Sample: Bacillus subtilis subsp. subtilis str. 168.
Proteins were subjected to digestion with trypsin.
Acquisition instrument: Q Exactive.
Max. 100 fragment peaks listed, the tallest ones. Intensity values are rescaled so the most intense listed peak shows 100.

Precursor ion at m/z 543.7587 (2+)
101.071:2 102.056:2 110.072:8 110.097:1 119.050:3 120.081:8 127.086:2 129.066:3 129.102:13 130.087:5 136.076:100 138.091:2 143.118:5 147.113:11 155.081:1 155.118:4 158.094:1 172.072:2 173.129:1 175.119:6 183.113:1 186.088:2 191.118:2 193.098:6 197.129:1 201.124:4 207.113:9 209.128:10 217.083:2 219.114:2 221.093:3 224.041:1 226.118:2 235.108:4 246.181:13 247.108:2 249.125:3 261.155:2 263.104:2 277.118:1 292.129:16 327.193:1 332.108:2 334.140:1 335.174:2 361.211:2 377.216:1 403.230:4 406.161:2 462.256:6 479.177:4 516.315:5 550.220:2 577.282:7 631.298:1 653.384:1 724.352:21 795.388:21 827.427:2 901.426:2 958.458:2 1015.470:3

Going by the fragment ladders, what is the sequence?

The precursor is at m/z 543.7587, its charge is 2+, and its neutral mass is 1085.503 Da.

y-ion ladder, read starting at the C-terminus, from H2O plus a proton (19.018):
y1 147.113: +128.095 = K
y2 246.181: +99.068 = V
y3 361.211: +115.030 = D
y4 462.256: +101.045 = T
y5 577.282: +115.026 = D
y6 724.352: +147.070 = F
y7 795.388: +71.036 = A
y8 958.458: +163.070 = Y
y9 1015.470: +57.012 = G
Last y ion to MH+: 71.04 = A

b ladder from the N-terminus, baseline proton = 1.007:
b 129.066: +128.059 = a gap that could be Q, or A + G
b 292.129: +163.063 = Y

Match = AGYAFDTDVK, mass (calc.) = 1085.503 Da.

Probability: 0.99
Assigned peaks: {"147.113": "y1", "246.181": "y2", "361.211": "y3", "462.256": "y4", "577.282": "y5", "724.352": "y6", "795.388": "y7", "958.458": "y8", "1015.470": "y9", "129.066": "b2", "292.129": "b3", "129.102": "y1-18", "130.087": "y1-17", "101.071": "a2", "191.118": "internal AF-28", "193.098": "internal GY-28", "207.113": "internal YA-28", "217.083": "internal DT", "219.114": "internal AF", "221.093": "internal GY", "235.108": "internal YA", "263.104": "internal FD", "332.108": "internal DTD", "334.140": "internal AFD", "479.177": "internal FDTD", "120.081": "F immonium", "136.076": "Y immonium"}